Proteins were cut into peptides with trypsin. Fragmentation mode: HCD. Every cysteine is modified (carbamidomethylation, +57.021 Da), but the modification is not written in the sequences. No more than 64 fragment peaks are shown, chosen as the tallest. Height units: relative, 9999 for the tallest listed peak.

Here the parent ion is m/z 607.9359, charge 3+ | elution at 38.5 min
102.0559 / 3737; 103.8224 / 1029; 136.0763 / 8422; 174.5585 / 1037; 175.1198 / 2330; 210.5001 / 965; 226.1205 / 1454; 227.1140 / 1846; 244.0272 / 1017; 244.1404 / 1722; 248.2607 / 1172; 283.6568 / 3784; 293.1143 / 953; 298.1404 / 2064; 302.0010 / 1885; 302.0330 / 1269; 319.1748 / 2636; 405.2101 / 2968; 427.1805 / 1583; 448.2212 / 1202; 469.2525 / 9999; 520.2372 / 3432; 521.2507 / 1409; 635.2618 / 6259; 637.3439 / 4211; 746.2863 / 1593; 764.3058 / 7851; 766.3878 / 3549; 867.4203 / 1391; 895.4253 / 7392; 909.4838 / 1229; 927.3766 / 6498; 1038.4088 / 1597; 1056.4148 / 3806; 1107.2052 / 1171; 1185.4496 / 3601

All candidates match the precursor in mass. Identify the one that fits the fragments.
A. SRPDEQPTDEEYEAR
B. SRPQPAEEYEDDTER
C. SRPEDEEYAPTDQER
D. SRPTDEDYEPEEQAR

SRPQPAEEYEDDTER, listed as B.

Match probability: 99%
Peak identities: 102.0559 imm(E), 136.0763 imm(Y), 175.1198 y1, 226.1205 b4-H2O++, 227.1140 b2-NH3, 244.1404 b2, 283.6568 b5++, 293.1143 internal EY, 298.1404 internal PAE, 319.1748 b6++, 405.2101 y3, 427.1805 internal PAEE, 448.2212 b8++, 469.2525 b4, 520.2372 y4, 635.2618 y5, 637.3439 b6, 746.2863 y6-H2O, 764.3058 y6, 766.3878 b7, 895.4253 b8, 927.3766 y7, 1038.4088 y8-H2O, 1056.4148 y8, 1185.4496 y9